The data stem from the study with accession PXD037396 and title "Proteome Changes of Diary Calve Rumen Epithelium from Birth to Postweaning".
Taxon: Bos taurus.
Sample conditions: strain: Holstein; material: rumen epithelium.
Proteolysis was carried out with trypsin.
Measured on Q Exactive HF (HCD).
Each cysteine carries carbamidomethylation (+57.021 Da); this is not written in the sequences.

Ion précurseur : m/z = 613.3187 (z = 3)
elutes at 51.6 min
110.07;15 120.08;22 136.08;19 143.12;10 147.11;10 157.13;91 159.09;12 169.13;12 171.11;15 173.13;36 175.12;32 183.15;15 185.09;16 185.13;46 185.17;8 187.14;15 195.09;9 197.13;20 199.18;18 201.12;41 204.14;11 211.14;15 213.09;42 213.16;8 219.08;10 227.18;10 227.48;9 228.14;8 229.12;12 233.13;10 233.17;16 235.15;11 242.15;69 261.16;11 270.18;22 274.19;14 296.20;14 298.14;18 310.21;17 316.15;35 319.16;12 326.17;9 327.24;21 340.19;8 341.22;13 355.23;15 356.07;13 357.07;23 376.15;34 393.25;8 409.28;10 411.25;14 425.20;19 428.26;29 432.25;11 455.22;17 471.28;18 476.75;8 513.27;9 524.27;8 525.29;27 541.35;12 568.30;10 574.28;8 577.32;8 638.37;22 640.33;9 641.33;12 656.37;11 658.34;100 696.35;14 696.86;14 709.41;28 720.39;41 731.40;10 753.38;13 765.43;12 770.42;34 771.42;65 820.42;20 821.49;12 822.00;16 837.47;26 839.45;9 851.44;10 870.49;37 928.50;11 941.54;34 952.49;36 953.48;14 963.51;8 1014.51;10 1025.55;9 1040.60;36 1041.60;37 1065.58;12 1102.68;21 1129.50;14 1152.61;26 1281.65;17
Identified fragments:
175.12 y1
274.19 y2
411.25 y3
525.29 y4
638.37 y5
709.41 y6
837.47 y7
952.49 y8
476.75 y8 2+
1065.58 y9
1152.61 y10
1281.65 y11
641.33 y11 2+
201.12 b2
316.15 b3
568.30 y10-NH3 2+
696.35 y12-H2O 2+
696.86 y12-NH3 2+
753.38 y13-NH3 2+
298.14 b3-H2O
173.13 a2
110.07 imm H
Suggested sequence: LSDLQESLDQALNHVR, probability 0.99
Mods: none
Molecular formula: C77H128N24O28
Species: Bos taurus
Neutral mass: 1836.934 Da